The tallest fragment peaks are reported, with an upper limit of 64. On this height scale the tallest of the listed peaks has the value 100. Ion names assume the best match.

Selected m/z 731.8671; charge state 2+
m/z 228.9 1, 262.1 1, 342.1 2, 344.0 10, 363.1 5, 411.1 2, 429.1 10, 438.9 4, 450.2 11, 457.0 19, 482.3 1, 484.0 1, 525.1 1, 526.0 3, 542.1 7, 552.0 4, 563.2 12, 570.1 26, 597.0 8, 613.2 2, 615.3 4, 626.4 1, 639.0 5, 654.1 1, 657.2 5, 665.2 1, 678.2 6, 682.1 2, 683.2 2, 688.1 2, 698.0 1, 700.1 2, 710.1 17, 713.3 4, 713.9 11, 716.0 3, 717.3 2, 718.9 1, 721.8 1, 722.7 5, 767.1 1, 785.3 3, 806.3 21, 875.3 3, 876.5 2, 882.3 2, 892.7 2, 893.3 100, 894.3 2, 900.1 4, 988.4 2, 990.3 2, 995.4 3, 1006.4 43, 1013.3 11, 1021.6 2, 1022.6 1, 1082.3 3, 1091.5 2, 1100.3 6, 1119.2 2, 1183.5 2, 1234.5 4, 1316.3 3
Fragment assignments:
363.1	y3
450.2	y4
563.2	y5
678.2	y6
806.3	y8
893.3	y9
1006.4	y10
1234.5	y12
344.0	b3
457.0	b4
570.1	b5
657.2	b6
785.3	b8
1013.3	b10
1100.3	b11
875.3	y9-H2O
988.4	y10-H2O
552.0	b5-H2O
639.0	b6-H2O
710.1	b7-H2O
882.3	b9-H2O
995.4	b10-H2O
1082.3	b11-H2O
1183.5	b12-H2O
429.1	a4
542.1	a5
722.7	precursor-H2O^2
894.3	y9 13C
Best hit: IDDIISAGDLSTDK
Match probability: 0.99
PTMs: none; Calculated mass: 1461.7199 Da; Intensity explained: 80%; Protein's organism: Halobacterium salinarum; Order not fixed by the main ion series: I1-D2, A7-G8, T12-K14

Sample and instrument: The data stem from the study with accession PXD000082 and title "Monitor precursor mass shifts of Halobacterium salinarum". Organisms in this study: Halobacterium salinarum and Homo sapiens. Cells lysed; gas vesicles removed by flotation and ultracentrifugation (GV-depleted lysate); proteins trypsin-digested, C18 spin-column cleanup; LC-MS/MS on LTQ-Orbitrap XL, SEQUEST search. Sample conditions: strain: NRC-1; material: gas vesicle-depleted cell lysate; medium: complex Halobacterium medium with trace metals (CM+). Protein digestion was performed with trypsin. Precursor fragmentation: CID. MS2 resolution: low (0.5 m/z tolerance).